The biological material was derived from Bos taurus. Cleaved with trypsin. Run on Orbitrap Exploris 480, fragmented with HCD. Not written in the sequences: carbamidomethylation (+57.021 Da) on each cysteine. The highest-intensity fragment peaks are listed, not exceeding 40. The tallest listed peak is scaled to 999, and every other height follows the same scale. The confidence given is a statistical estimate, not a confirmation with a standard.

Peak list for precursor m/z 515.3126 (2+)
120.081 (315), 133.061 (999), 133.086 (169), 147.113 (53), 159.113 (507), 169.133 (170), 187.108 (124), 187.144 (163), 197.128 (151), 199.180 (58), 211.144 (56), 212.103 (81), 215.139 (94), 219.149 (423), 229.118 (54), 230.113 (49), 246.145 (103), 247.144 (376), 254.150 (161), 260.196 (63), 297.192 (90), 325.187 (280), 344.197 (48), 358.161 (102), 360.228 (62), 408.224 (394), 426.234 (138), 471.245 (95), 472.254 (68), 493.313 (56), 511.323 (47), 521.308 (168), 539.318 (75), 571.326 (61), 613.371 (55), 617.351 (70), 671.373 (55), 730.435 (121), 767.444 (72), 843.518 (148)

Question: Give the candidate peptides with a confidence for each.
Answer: SVLLDEILK (99%)

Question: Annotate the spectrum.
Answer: 147.113 (y1); 159.113 (a2); 187.108 (b2); 260.196 (y2); 617.351 (y5); 730.435 (y6); 843.518 (y7)

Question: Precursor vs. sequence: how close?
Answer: The calculated value is m/z 515.3132, and the resulting error is -1.1 ppm.

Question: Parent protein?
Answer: WD repeat-containing protein 35 (WDR35, A0A3Q1LWP8), residues 702 to 710.

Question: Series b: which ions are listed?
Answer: b2.

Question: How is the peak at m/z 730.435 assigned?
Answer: It is y6 at m/z 730.435: the last 6 residues (LDEILK), charge 1+.